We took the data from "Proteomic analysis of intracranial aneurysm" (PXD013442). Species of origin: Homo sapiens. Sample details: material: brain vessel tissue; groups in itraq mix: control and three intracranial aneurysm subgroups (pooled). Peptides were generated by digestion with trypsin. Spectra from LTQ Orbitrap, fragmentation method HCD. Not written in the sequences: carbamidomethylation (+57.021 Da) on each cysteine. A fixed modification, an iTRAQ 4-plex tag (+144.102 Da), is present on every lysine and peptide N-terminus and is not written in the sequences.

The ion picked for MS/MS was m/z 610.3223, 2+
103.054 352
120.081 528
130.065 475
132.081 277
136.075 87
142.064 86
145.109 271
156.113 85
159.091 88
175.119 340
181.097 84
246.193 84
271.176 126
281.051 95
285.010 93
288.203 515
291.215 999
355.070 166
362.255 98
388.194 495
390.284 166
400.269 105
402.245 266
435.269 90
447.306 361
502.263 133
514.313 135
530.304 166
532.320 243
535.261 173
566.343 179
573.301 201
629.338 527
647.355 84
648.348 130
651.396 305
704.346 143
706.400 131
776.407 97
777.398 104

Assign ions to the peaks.
mz,ion
629.338,y(5)-H2O
288.203,y(2)
175.119,y(1)
145.109,tag ion
573.301,b(4)
704.346,b(5)
271.176,y(2)-NH3
647.355,y(5)

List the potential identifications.
AEIDMLDIR
Posterior probability: 0.98

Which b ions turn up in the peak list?
b4 and b5.

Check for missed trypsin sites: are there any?
Count: 0.